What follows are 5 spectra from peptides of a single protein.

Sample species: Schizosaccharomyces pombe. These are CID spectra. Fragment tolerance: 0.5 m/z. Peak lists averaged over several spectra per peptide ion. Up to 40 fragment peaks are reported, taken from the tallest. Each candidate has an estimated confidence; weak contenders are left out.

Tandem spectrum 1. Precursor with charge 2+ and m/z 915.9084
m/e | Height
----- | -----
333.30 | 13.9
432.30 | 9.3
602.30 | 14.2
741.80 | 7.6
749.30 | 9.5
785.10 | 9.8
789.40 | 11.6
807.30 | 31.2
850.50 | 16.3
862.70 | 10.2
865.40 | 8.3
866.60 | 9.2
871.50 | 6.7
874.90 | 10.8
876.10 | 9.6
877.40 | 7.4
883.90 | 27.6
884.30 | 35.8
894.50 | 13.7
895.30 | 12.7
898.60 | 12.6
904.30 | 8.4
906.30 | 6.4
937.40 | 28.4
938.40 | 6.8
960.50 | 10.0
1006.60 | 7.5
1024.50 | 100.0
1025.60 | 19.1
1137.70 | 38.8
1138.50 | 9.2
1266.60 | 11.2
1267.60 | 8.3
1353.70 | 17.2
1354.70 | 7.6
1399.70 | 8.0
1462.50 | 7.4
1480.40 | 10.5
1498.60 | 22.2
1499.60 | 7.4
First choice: M[Oxidation]DSQSEISSTM[Oxidation]GLVGEK [99%]
Annotated peaks:
y3: 333.30
y4: 432.30
y6: 602.30
y14^2+: 741.80
y7: 749.30
y15^2+: 785.10
b7-H2O: 789.40
b7: 807.30
y8: 850.50
b8-NH3: 877.40
b8: 894.50
y9: 937.40
y9 isotope: 938.40
y10-H2O: 1006.60
y10: 1024.50
y10 isotope: 1025.60
y11: 1137.70
y11 isotope: 1138.50
y12: 1266.60
y12 isotope: 1267.60
y13: 1353.70
y13 isotope: 1354.70
b13: 1399.70
b14: 1498.60
b14 isotope: 1499.60

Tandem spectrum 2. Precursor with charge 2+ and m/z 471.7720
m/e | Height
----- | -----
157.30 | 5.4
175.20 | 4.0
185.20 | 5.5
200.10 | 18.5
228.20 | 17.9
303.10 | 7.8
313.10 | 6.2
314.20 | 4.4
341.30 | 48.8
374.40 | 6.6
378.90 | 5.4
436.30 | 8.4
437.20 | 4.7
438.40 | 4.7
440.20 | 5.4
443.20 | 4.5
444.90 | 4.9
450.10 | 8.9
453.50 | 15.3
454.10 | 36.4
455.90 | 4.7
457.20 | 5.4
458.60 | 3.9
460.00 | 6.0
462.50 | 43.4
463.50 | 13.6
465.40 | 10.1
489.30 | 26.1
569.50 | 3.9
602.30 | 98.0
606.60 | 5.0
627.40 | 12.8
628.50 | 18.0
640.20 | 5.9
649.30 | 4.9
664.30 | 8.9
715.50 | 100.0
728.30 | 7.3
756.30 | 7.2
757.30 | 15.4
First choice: NLLLDAGAR [99%]
Annotated peaks:
y1-H2O: 157.30
y1: 175.20
a2: 200.10
b2: 228.20
y3: 303.10
b3: 341.30
y4: 374.40
b4-H2O: 436.30
b4: 454.10
prec-H2O^2+: 462.50
y5: 489.30
b5: 569.50
y6: 602.30
y7: 715.50

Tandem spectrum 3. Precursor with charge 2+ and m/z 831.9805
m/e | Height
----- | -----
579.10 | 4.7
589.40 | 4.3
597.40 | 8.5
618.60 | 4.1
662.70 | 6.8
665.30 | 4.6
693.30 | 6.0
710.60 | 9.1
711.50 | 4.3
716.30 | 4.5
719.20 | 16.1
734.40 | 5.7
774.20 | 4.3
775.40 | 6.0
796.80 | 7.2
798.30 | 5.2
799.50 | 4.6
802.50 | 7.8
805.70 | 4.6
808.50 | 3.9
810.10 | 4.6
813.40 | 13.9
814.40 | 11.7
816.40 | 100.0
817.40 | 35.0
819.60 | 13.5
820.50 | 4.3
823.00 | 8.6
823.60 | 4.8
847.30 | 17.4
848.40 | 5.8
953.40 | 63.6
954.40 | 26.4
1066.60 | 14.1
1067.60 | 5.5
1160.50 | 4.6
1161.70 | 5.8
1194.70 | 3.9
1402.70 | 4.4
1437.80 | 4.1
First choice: LLIEQLHPTSGIVSR [99%]
Annotated peaks:
b5: 597.40
b6-NH3: 693.30
b6: 710.60
b6 isotope: 711.50
y7 or y13^2+: 719.20
y14^2+: 775.40
y8-H2O: 798.30
y8: 816.40
y8 isotope: 817.40
a7: 819.60
prec-H2O^2+: 823.00
b7: 847.30
b7 isotope: 848.40
y9: 953.40
y9 isotope: 954.40
y10: 1066.60
y10 isotope: 1067.60
a11: 1161.70
y11: 1194.70

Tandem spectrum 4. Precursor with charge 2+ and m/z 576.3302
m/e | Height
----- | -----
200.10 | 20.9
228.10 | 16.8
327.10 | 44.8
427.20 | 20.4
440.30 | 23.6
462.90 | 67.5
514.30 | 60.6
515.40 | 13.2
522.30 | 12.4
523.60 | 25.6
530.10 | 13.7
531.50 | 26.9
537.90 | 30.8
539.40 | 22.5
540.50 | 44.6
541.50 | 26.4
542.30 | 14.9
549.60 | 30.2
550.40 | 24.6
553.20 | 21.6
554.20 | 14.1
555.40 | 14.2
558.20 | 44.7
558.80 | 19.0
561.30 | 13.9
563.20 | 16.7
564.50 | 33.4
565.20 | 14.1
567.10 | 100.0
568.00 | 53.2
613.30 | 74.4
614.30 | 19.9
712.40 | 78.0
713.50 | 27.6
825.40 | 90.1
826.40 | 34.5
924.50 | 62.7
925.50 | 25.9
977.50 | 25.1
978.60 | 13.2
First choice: NIVLVVSHDR [99%]
Annotated peaks:
a2: 200.10
b2: 228.10
b3: 327.10
y3: 427.20
b4: 440.30
y8^2+: 462.90
y4: 514.30
y4 isotope: 515.40
b5-NH3: 522.30
b5: 539.40
prec-H2O^2+: 567.10
y5: 613.30
y5 isotope: 614.30
y6: 712.40
y6 isotope: 713.50
y7: 825.40
y7 isotope: 826.40
y8: 924.50
y8 isotope: 925.50
b9: 977.50
b9 isotope: 978.60

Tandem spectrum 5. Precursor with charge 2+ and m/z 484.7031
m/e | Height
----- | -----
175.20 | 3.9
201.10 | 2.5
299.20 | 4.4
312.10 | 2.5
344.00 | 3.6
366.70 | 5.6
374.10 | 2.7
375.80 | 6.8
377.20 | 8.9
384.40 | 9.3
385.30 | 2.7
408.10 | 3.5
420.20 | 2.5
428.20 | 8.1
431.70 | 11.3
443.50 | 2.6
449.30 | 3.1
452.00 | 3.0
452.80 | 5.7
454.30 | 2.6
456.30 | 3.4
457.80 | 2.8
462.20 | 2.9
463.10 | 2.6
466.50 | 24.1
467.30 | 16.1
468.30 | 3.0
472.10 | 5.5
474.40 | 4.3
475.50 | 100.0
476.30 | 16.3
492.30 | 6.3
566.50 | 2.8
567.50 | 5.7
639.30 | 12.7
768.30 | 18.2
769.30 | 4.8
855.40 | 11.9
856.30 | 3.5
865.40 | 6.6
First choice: LSEM[Oxidation]DSDR [99%]
Annotated peaks:
y1: 175.20
b2: 201.10
y3: 377.20
y7^2+: 428.20
a4: 449.30
prec-H2O^2+: 475.50
y4: 492.30
y5: 639.30
y6: 768.30
y6 isotope: 769.30
y7: 855.40
y7 isotope: 856.30

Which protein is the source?
Uncharacterized ABC transporter ATP-binding protein C29A3.09c (SPBC29A3.09c, O59672).

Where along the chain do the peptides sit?
NLLLDAGAR (44-52), MDSQSEISSTMGLVGEK (91-107), LSEMDSDR (322-329), NIVLVVSHDR (402-411), LLIEQLHPTSGIVSR (563-577).

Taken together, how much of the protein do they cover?
That is 59 of 736 residues, so 8%.